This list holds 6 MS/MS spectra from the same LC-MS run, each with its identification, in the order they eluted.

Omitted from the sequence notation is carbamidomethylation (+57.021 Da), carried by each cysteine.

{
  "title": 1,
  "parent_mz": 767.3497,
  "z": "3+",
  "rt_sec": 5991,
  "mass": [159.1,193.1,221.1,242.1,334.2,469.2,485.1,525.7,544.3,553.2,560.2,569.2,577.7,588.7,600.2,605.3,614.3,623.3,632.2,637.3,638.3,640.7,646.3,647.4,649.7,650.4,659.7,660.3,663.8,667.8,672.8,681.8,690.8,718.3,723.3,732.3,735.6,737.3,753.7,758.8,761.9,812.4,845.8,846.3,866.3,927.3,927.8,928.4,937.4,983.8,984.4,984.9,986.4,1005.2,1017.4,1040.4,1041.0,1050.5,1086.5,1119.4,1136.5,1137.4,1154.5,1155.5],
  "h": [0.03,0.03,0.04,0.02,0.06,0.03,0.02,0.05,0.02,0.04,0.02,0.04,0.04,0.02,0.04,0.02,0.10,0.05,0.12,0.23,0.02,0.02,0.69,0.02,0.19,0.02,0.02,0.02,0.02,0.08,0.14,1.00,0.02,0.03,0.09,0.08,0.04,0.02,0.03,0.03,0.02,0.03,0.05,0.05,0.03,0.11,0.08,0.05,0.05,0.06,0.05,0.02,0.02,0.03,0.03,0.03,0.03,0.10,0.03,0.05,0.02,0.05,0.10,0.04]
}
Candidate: GYLLYGVTHCGDVDECSINK (probable)
Mass error: +1.0 ppm
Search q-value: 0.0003
Fragment assignments: 193.1 [a2] | 221.1 [b2] | 334.2 [b3] | 732.3 [y6-H2O] | 845.8 [y15++] | 927.3 [y16++] | 1040.4 [y18++] | 1136.5 [y10]

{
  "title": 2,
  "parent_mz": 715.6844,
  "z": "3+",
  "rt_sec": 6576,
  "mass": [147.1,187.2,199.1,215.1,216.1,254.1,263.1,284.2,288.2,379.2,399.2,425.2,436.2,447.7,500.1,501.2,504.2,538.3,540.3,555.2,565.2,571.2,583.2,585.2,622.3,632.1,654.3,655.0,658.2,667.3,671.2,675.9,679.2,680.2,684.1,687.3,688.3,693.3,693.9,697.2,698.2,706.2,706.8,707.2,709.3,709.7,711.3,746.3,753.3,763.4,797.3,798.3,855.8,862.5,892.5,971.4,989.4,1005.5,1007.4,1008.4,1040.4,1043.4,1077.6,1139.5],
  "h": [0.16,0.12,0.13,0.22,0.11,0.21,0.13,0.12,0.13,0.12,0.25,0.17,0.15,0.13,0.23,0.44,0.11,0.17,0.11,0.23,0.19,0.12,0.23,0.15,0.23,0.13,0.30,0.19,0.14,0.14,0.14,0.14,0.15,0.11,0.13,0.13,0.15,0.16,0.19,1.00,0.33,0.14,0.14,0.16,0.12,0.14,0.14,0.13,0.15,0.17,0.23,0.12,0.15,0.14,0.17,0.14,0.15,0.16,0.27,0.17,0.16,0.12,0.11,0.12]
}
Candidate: FSGKTLEENKEEEGPEPPK (probable)
Mass error: +1.9 ppm
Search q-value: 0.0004
Fragment assignments: 147.1 [y1] | 284.2 [y5++] | 504.2 [b5-NH3 or b9++] | 697.2 [b12++] | 753.3 [y7] | 763.4 [b7] | 892.5 [b8] | 1139.5 [y10]

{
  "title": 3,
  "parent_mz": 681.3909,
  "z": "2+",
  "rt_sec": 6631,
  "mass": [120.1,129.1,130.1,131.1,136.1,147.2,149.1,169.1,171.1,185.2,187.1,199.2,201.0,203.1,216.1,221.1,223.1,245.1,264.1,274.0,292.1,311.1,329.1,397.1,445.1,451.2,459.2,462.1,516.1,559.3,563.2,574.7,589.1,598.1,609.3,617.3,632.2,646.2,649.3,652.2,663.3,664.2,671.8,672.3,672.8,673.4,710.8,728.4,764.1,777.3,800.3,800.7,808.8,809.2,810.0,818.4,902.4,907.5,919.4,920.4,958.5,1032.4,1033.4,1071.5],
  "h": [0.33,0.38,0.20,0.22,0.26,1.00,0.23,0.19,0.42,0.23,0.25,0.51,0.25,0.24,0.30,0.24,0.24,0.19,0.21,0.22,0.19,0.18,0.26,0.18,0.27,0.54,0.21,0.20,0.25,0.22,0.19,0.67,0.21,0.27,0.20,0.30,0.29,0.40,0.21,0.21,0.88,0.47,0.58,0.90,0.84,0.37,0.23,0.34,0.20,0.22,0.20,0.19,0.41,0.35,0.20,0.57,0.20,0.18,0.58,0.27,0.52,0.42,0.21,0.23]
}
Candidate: KSLSKAASQGSGLK (secure)
Mass error: -0.1 ppm
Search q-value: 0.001
Fragment assignments: 129.1 [y1-H2O] | 147.2 [y1] | 199.2 [b2-NH3] | 216.1 [b2] | 311.1 [b3-H2O] | 329.1 [b3] | 451.2 [b9++] | 589.1 [y6] | 617.3 [y13++] | 672.3 [precursor-H2O++] | 818.4 [y9] | 958.5 [b10]

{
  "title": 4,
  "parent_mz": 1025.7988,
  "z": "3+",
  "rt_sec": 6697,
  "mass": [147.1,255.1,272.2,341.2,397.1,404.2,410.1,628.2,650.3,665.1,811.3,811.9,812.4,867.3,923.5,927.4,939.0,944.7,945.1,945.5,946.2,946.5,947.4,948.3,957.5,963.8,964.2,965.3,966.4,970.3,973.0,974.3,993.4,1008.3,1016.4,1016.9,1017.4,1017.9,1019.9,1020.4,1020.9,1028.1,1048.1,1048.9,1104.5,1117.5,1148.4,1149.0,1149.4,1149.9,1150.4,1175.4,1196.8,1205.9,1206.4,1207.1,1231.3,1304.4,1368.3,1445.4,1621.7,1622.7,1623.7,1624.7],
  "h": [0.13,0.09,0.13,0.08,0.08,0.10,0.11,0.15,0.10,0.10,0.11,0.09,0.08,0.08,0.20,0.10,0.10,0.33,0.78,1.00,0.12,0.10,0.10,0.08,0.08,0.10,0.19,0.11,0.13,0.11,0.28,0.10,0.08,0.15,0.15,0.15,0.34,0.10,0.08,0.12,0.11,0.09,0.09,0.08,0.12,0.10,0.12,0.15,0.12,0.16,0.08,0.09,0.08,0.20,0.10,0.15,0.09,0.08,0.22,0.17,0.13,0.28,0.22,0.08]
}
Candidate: WGPPQVDGGSPISCYAVEM(+15.99)TPADKDEPR (probable)
Mass error: -0.1 ppm
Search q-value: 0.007
Fragment assignments: 255.1 [y2-NH3] | 272.2 [y2] | 341.2 [b3] | 665.1 [b6] | 927.4 [y8] | 945.1 [y26+++] | 1019.9 [precursor-H2O+++] | 1048.1 [y18++] | 1149.0 [y21++] | 1175.4 [y10] | 1205.9 [y22++] | 1304.4 [y11] | 1368.3 [y25++] | 1445.4 [y27++]

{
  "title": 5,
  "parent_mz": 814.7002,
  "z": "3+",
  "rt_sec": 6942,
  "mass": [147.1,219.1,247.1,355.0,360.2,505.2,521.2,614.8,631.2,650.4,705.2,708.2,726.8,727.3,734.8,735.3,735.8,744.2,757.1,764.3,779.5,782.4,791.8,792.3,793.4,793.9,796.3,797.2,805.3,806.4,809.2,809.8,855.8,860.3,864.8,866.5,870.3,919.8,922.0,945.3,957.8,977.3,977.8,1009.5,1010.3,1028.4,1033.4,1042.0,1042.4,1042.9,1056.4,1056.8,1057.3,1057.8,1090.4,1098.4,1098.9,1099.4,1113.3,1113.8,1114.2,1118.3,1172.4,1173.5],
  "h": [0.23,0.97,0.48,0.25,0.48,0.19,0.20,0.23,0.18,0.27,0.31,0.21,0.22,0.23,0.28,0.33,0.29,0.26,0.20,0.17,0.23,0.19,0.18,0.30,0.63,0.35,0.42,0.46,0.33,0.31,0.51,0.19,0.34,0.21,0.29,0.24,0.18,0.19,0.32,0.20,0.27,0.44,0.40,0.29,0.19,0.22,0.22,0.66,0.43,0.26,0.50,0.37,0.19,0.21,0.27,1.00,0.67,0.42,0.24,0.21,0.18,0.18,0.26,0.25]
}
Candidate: M(+15.99)VIEDETEFCGEELLHSM(+15.99)LK (secure)
Mass error: -0.5 ppm
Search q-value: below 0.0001
Fragment assignments: 147.1 [y1] | 219.1 [a2] | 247.1 [b2] | 360.2 [b3] | 631.2 [y5] | 744.2 [y6] | 793.4 [b13++] | 805.3 [y13++] | 855.8 [y14++] | 919.8 [y15++] | 977.3 [y16++] | 1009.5 [b17-H2O++] | 1042.0 [y17++] | 1098.4 [y18++] | 1172.4 [y10]

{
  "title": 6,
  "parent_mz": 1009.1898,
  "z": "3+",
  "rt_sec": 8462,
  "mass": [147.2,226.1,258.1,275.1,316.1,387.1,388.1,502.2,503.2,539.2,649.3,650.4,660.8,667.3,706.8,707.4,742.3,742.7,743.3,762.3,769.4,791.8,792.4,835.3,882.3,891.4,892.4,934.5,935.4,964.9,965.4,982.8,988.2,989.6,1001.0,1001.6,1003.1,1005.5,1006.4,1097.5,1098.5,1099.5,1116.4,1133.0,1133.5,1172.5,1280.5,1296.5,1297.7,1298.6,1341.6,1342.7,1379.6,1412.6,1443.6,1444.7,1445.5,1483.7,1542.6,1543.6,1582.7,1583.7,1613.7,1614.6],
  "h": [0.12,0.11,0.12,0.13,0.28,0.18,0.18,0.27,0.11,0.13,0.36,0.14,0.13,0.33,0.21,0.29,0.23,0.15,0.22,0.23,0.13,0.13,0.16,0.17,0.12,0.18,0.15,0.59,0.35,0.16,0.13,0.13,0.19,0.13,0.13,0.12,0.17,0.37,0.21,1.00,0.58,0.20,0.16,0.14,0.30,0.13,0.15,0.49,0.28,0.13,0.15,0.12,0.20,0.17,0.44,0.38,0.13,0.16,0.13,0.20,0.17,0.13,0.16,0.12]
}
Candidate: KPEAQLPAVYPFAAVM(+15.99)YQNELFNLQK (secure)
Mass error: +1.9 ppm
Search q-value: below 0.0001
Fragment assignments: 147.2 [y1] | 226.1 [b2] | 258.1 [y2-NH3] | 275.1 [y2] | 388.1 [y3] | 502.2 [y4] | 503.2 [y4 13C] | 649.3 [y5] | 650.4 [y5 13C] | 667.3 [b6] | 707.4 [b13++] | 742.3 [b14++] | 762.3 [y6] | 792.4 [b15++] | 835.3 [b8] | 891.4 [y7] | 934.5 [b9] | 935.4 [b9 13C] | 964.9 [y16++] | 1003.1 [precursor-H2O+++] | 1005.5 [y8] | 1006.4 [y8 13C] | 1097.5 [b10] | 1098.5 [b10 13C] | 1116.4 [y9-NH3] | 1133.0 [b20++] | 1133.5 [y9] | 1296.5 [y10] | 1297.7 [y10 13C] | 1341.6 [b12] | 1342.7 [b12 13C] | 1412.6 [b13] | 1443.6 [y11] | 1444.7 [y11 13C] | 1483.7 [b14] | 1542.6 [y12] | 1582.7 [b15] | 1583.7 [b15 13C] | 1613.7 [y13] | 1614.6 [y13 13C]

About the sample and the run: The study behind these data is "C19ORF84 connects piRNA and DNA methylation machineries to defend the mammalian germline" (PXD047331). The sample is from Mus musculus. The study examines how the piRNA pathway directs DNA methylation of young transposons in the male mouse germline, identifying C19ORF84 as a partner of SPOCD1 that links it to the de novo methylation machinery. Immunoprecipitation-mass spectrometry of tagged germline proteins was used to define interactors; this run is an HA-tagged DNMT3L pull-down. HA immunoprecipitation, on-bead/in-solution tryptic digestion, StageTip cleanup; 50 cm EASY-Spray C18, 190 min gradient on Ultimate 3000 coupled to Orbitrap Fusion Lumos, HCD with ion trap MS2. The proteins had been digested by trypsin. Spectra were recorded on Orbitrap Fusion Lumos using HCD fragmentation. Fragment m/z values are accurate only to about 0.5.